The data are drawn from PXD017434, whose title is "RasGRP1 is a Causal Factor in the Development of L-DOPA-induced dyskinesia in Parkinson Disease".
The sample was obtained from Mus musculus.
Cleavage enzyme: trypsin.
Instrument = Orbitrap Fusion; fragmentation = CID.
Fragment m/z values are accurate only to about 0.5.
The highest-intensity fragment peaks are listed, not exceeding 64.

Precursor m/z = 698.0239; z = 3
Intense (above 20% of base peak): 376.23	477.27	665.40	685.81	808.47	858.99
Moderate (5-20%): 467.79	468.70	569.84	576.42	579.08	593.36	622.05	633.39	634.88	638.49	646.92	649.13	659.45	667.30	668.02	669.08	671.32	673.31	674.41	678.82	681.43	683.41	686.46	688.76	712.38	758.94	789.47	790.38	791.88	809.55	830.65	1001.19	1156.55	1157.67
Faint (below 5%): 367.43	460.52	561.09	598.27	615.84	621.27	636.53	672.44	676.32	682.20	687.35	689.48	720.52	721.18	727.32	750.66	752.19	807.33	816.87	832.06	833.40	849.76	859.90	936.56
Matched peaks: p-H3PO4(3+) at 665.40; y2 at 477.27; b14(2+) at 808.47; y1 at 376.23; b15(2+) at 858.99; y4 at 633.39; b12-H3PO4(2+) at 681.43; y11-H2O(2+) at 667.30; b13(2+) at 758.94; b9-H2O(2+) at 569.84; b9 at 1156.55; y3 at 576.42; b9 13C at 1157.67; y7 at 936.56; y14(2+) at 832.06; y11(2+) at 676.32
Best candidate: [+229.1629]-SLSGS[+79.9663]TNTVSSEGVTK[+229.1629]
Match probability: 35%
Could also be: [+229.1629]-SLS[+79.9663]GSTNTVSSEGVTK[+229.1629] [20%]; [+229.1629]-SLSGSTNT[+79.9663]VSSEGVTK[+229.1629] [15%]; [+229.1629]-SLSGST[+79.9663]NTVSSEGVTK[+229.1629] [15%]; other [15%]
Precursor neutral mass: 2091.050 Da